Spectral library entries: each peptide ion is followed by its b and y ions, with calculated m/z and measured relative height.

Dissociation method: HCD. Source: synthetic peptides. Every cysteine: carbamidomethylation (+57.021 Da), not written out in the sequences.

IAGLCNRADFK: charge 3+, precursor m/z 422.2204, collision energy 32
mass=147.113, height=450 (y1+) / mass=185.128, height=160 (b2+) / mass=242.150, height=70 (b3+)
mass=294.181, height=999 (y2+) / mass=409.208, height=30 (y3+) / mass=455.714, height=110 (y7++)
mass=480.245, height=30 (y4+) / mass=512.256, height=80 (y8++) / mass=540.766, height=380 (y9++)
mass=576.285, height=470 (y10++) / mass=636.346, height=30 (y5+) / mass=750.389, height=130 (y6+)
mass=910.420, height=310 (y7+) / mass=1023.504, height=50 (y8+) / mass=1080.526, height=20 (y9+)

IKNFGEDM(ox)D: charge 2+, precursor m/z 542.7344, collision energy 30
mass=134.045, height=285 (y1+) / mass=242.186, height=999 (b2+) / mass=281.080, height=885 (y2+)
mass=356.229, height=485 (b3+) / mass=396.107, height=885 (y3+) / mass=402.698, height=571 (b7++)
mass=503.298, height=400 (b4+) / mass=560.319, height=200 (b5+) / mass=582.171, height=457 (y5+)
mass=689.362, height=400 (b6+) / mass=729.240, height=400 (y6+) / mass=804.389, height=999 (b7+)
mass=843.283, height=257 (y7+) / mass=971.378, height=942 (y8+)

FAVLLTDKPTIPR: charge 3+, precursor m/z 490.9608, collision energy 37
mass=175.119, height=90 (y1+) / mass=219.113, height=549 (b2+) / mass=272.172, height=180 (y2+)
mass=292.182, height=70 (y5++) / mass=318.181, height=100 (b3+) / mass=356.229, height=90 (y6++)
mass=385.256, height=40 (y3+) / mass=413.743, height=30 (y7++) / mass=464.267, height=160 (y8++)
mass=486.303, height=90 (y4+) / mass=520.809, height=180 (y9++) / mass=577.351, height=120 (y10++)
mass=583.356, height=999 (y5+) / mass=626.885, height=50 (y11++) / mass=662.403, height=20 (y12++)
mass=711.451, height=350 (y6+) / mass=826.478, height=150 (y7+) / mass=927.526, height=220 (y8+)
mass=1040.610, height=110 (y9+) / mass=1153.694, height=20 (y10+)

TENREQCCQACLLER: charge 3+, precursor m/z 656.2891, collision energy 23
mass=175.119, height=220 (y1+) / mass=231.098, height=330 (b2+) / mass=304.162, height=210 (y2+)
mass=345.684, height=150 (y5++) / mass=379.675, height=70 (b6++) / mass=417.246, height=320 (y3+)
mass=445.232, height=50 (y7++) / mass=459.690, height=200 (b7++) / mass=501.242, height=40 (b4+)
mass=525.247, height=210 (y8++) / mass=530.330, height=360 (y4+) / mass=539.706, height=280 (b8++)
mass=603.735, height=549 (b9++) / mass=605.262, height=310 (y9++) / mass=630.284, height=130 (b5+)
mass=639.254, height=629 (b10++) / mass=690.360, height=999 (y5+) / mass=719.269, height=190 (b11++)
mass=758.343, height=430 (b6+) / mass=761.397, height=969 (y6+) / mass=775.811, height=70 (b12++)
mass=811.863, height=50 (y12++) / mass=832.353, height=60 (b13++) / mass=868.885, height=789 (y13++)
mass=889.456, height=380 (y7+) / mass=896.874, height=50 (b14++) / mass=918.373, height=200 (b7+)
mass=933.406, height=70 (y14++) / mass=1049.487, height=220 (y8+) / mass=1209.517, height=40 (y9+)

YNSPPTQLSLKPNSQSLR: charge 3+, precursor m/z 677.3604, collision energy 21
mass=278.114, height=490 (b2+) / mass=365.146, height=207 (b3+) / mass=565.320, height=38 (y10++)
mass=621.862, height=38 (y11++) / mass=736.415, height=19 (y13++) / mass=784.941, height=245 (y14++)
mass=801.421, height=57 (y7+) / mass=833.468, height=792 (y15++) / mass=876.984, height=999 (y16++)
mass=901.441, height=19 (b8+) / mass=934.005, height=94 (y17++)

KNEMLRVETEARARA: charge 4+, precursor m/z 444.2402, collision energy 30
mass=237.151, height=40 (y4++) / mass=272.669, height=380 (y5++) / mass=387.714, height=40 (y7++)
mass=424.577, height=20 (y11+++) / mass=452.236, height=20 (y8++) / mass=468.258, height=80 (y12+++)
mass=501.770, height=30 (y9++) / mass=511.272, height=170 (y13+++) / mass=549.286, height=999 (y14+++)
mass=615.811, height=30 (b10++) / mass=616.312, height=20 (b5+)